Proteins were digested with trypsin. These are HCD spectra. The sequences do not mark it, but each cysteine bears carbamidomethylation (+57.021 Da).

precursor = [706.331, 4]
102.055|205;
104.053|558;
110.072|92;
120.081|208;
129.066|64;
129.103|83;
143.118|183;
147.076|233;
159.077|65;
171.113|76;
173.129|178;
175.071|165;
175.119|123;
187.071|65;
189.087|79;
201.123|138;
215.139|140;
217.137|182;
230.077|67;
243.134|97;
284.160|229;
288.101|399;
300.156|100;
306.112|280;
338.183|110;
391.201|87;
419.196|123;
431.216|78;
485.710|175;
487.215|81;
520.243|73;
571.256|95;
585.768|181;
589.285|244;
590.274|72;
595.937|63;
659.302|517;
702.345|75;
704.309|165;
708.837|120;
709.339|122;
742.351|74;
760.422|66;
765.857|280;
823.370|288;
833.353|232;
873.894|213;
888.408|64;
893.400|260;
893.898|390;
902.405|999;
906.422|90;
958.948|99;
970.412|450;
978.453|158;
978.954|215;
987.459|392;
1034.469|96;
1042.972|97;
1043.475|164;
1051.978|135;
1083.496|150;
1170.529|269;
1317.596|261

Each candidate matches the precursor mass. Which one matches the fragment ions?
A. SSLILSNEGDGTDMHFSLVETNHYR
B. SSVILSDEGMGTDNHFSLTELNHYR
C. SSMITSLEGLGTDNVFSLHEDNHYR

Answer: C
For the b and y ions, the match counts are 4 for A, 4 for B and 25 for C.

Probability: 0.99
Interpreted peaks:
Imm-E 102.055
Imm-M 104.053
Imm-H 110.072
Imm-F 120.081
internal-GL-CO 143.118
a2 147.076
internal-GT 159.077
internal-GL 171.113
internal-SL-CO 173.129
b2 175.071
y1 175.119
internal-EG 187.071
internal-TS 189.087
internal-SL 201.123
internal-IT 215.139
internal-DN 230.077
internal-LE 243.134
b3-H2O 288.101
internal-LEG 300.156
b3 306.112
y2 338.183
a4 391.201
b4 419.196
internal-TSLE 431.216
y7 2+ 485.710
b5 520.243
y9 2+ 585.768
y4 589.285
y10 2+ 659.302
b7-H2O 702.345
y5 704.309
y11 2+ 708.837
y11 2+ M+1 709.339
y12 2+ 765.857
y13 2+ 823.370
y6 833.353
y14 2+ 873.894
b9-H2O 888.408
y15-H2O 2+ 893.400
y15-NH3 2+ 893.898
y15 2+ 902.405
b9 906.422
y16 2+ 958.948
y7 970.412
y17-H2O 2+ 978.453
y17-NH3 2+ 978.954
y17 2+ 987.459
y18-H2O 2+ 1042.972
y18-NH3 2+ 1043.475
y18 2+ 1051.978
y8 1083.496
y9 1170.529
y10 1317.596